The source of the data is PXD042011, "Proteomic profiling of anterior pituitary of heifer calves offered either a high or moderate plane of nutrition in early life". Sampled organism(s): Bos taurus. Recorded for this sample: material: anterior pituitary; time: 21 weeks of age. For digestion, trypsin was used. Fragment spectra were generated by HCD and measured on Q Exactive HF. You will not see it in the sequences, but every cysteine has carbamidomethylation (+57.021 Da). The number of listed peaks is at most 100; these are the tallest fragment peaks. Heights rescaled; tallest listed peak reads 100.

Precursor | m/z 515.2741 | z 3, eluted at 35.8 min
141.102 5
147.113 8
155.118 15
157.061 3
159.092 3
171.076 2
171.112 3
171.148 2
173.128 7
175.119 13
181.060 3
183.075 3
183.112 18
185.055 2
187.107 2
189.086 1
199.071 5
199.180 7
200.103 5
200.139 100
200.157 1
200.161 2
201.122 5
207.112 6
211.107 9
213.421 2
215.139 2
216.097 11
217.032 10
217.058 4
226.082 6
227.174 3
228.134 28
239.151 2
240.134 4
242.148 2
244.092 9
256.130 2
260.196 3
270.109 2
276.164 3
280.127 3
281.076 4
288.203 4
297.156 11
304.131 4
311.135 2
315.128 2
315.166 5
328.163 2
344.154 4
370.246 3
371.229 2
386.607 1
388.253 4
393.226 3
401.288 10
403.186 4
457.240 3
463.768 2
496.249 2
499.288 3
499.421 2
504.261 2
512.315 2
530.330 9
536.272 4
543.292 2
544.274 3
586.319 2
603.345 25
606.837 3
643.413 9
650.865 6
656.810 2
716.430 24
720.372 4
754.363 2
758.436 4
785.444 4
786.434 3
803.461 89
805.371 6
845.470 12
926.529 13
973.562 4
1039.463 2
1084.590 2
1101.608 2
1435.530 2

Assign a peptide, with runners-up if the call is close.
{"NEAQQKSDLELLR": "99%"}

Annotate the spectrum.
mz,ion
175.119,y1
288.203,y2
401.288,y3
530.330,y4
643.413,y5
758.436,y6
845.470,y7
973.562,y8
1101.608,y9
650.865,y11++
244.092,b2
315.128,b3
512.315,y4-H2O
1084.590,y9-NH3
606.837,y10-NH3++
226.082,b2-H2O
216.097,a2

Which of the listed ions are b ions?
b2 and b3.